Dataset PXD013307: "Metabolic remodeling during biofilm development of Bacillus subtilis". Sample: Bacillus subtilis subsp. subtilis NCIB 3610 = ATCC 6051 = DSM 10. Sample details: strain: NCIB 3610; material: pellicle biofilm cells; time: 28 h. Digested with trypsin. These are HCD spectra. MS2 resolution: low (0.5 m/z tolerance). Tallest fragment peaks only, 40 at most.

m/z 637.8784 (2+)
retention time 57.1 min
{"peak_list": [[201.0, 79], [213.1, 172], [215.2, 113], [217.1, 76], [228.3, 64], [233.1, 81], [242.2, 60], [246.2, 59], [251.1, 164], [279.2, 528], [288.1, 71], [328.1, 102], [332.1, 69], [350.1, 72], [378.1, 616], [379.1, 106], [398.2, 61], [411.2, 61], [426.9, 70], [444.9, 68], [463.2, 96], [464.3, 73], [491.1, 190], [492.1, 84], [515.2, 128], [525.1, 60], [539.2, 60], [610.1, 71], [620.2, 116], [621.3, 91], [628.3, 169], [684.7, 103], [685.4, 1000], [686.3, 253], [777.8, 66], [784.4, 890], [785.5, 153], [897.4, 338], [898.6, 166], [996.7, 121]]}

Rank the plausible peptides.
- YDVLVGINLLR	0.99

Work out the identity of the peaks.
ion	m/z
y6	685.4
y7	784.4
b3	378.1
b2	279.2
y8	897.4
y6 isotope	686.3
b4	491.1
y5	628.3
y8 isotope	898.6
a2	251.1
y7 isotope	785.5
y4	515.2
y9	996.7
b3 isotope	379.1
a4	463.2
b4 isotope	492.1
a3	350.1
y2	288.1

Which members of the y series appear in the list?
y2, y4, y5, y6, y7, y8 and y9.

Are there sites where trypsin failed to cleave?
None were missed.

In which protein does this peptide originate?
UvrABC system protein B (uvrB, P37954), residues 496 to 506.

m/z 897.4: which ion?
The signal at m/z 897.4 corresponds to y8, namely the last 8 residues (LVGINLLR), charge 1+.